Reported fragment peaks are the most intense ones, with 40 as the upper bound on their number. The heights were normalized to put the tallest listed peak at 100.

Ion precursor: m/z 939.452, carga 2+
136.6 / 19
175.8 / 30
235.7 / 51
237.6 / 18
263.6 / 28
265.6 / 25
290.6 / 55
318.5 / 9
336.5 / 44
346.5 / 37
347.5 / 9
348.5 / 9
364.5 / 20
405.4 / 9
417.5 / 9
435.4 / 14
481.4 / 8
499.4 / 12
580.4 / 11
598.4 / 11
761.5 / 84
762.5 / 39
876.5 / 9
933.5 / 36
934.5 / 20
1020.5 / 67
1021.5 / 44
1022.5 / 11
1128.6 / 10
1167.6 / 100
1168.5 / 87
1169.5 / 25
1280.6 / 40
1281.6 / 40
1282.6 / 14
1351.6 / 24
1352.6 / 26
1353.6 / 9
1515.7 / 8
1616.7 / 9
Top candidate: YVTYAIFSGDGSVLDDR
Conf.: 99%
Theoretical neutral mass: 1876.8843 Da; Share of listed intensity explained: 67%; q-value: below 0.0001; Protein match: Phycocyanin, beta subunit (Tery_5049, Q10UW7); Position in protein: 92-108; Residues the ladder does not order: Y1-T3, G11-L14, D16-R17
Fragment annotation: {"1167.6": "y11", "1168.5": "y11 isotope", "761.5": "y7", "1020.5": "y10", "290.6": "y2", "336.5": "a3", "1021.5": "y10 isotope", "1280.6": "y12", "1281.6": "y12 isotope", "762.5": "y7 isotope", "933.5": "y9", "1351.6": "y13", "934.5": "y9 isotope", "364.5": "b3", "499.4": "a4", "580.4": "b5-H2O", "598.4": "b5", "876.5": "y8", "405.4": "y3"}

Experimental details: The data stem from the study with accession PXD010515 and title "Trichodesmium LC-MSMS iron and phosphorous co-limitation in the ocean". Sample organism: Trichodesmium erythraeum IMS101. Sample conditions: strain: IMS101. The protein sample was treated with trypsin for digestion. Spectra were acquired on Orbitrap Fusion. Fragment m/z values are accurate only to about 0.5.